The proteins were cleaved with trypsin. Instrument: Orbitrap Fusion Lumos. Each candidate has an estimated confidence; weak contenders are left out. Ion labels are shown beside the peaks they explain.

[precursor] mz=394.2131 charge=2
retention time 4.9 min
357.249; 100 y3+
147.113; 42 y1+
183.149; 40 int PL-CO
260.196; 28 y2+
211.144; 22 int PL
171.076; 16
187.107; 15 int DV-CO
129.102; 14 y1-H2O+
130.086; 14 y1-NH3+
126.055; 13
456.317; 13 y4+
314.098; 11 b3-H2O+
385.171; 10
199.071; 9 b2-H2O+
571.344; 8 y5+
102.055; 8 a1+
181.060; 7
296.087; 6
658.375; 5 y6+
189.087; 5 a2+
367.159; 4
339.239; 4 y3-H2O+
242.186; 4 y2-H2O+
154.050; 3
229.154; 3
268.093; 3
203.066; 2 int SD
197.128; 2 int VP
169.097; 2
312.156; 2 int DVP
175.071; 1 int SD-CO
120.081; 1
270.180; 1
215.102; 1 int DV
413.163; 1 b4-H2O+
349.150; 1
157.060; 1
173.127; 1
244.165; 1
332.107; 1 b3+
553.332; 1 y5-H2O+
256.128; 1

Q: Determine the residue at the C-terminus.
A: Lysine, written K.

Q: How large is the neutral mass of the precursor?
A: A neutral mass of 786.412 Da follows from (m/z − 1.00728) × 2.

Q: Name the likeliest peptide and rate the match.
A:
1. ESDVPLK | secure, 99%

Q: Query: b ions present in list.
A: b3.

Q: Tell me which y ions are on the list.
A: y1, y2, y3, y4, y5 and y6.

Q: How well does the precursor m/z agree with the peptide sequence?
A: Referenced to the computed m/z of 394.2134, the error is -0.9 ppm.

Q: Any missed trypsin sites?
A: No missed cleavages.